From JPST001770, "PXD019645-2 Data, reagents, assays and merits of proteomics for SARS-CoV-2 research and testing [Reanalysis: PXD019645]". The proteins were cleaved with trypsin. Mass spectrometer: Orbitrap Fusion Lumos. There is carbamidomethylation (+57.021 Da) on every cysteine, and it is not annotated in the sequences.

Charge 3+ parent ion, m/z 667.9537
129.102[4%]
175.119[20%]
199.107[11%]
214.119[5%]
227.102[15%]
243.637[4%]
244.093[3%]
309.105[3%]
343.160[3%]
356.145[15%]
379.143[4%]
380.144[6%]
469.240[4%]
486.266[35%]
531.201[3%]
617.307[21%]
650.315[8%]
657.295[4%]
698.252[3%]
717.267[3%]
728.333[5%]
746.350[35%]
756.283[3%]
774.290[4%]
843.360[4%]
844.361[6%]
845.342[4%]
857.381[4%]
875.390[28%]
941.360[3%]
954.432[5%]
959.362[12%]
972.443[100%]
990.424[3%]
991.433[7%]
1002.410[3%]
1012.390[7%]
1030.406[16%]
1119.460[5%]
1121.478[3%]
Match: DKDGDGEGAGGAPEEMPVDR
Estimated confidence: 0.98
Modifications: none
Chemical formula: C79H124N24O35S
Monoisotopic mass: 2000.8382 Da
Matched intensity: 81%
Neutral mass: 2000.839 Da
Peaks accounted for: 175.119 is y1 | 227.102 is b2-NH3 | 243.637 is y4++ | 244.093 is GEG internal | 356.145 is PEE internal | 469.240 is y4-NH3 | 486.266 is y4 | 531.201 is b5 | 617.307 is y5 | 717.267 is b7 | 728.333 is y6-H2O | 746.350 is y6 | 756.283 is b8-H2O | 774.290 is b8 | 857.381 is y7-H2O | 875.390 is y7 | 941.360 is b11-H2O | 954.432 is y8-H2O | 959.362 is b11 | 972.443 is y8 | 1002.410 is a12 | 1012.390 is b12-H2O | 1030.406 is b12